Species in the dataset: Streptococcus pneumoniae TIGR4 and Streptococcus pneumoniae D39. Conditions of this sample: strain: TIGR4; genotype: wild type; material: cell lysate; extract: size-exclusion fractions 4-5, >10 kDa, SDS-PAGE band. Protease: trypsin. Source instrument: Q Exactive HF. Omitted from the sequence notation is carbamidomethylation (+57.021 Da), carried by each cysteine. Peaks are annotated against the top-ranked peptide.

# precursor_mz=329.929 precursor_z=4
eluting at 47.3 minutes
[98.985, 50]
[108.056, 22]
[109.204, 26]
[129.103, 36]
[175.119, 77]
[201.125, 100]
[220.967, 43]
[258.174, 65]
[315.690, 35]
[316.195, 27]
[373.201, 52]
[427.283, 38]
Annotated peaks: 175.119: y1 +R, 258.174: y4++ +ALR, 315.690: y5++ +D, 373.201: y6++ +D, 427.283: y3-NH3, 201.125: internal SL
Interpretation: KNESLDDALRR
Match confidence: highly likely, 90%
PTMs: none
Formula: C53H93N19O20
Explained intensity: 64%
Bonds covered: 4 of 10
Protein: Small ribosomal subunit protein bS21 (rpsU, Q04JT6)
Taxon: Streptococcus pneumoniae
Observed mass: 1315.687 Da